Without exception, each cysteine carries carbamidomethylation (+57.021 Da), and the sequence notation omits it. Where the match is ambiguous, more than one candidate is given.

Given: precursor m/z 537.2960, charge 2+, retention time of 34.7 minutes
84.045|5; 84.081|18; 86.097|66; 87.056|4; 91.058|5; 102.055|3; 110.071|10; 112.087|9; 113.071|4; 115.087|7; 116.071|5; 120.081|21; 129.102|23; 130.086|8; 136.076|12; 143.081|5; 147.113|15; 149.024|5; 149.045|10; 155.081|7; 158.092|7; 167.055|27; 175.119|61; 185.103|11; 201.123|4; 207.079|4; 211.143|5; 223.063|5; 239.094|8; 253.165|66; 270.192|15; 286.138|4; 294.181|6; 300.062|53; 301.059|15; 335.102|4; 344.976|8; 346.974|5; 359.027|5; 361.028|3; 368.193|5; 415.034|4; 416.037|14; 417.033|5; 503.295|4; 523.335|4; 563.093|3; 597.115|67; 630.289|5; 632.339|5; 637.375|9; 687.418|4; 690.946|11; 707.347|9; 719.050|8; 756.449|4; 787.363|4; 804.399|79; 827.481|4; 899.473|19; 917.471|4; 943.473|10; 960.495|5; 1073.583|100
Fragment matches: [(86.097, "immonium L/I"), (87.056, "immonium N"), (112.087, "immonium R-NH3"), (120.081, "immonium F"), (158.092, "y1-NH3"), (175.119, "y1"), (253.165, "b2-NH3"), (270.192, "b2"), (368.193, "internal-PGVN"), (523.335, "b5"), (630.289, "internal-PGVNFD"), (637.375, "b6"), (707.347, "y6"), (804.399, "y7"), (899.473, "b8"), (943.473, "y8-NH3"), (960.495, "y8"), (1073.583, "precursor")]
Top candidate: IRPGVNFDR
Reliability: firm, 99%
Chemical formula: C47H76N16O13; Monoisotopic mass: 1072.5778 Da; Precursor mass error: -0.3 ppm; Intensity explained: 52%; Backbone bonds with an ion: 6 of 8; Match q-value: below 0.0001; Protein's organism: Schistosoma mansoni

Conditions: The sample was taken from Schistosoma mansoni. Conditions of this sample: material: male head; time: adult, 45 days after mouse infection; sex: male. The proteins were cleaved with trypsin.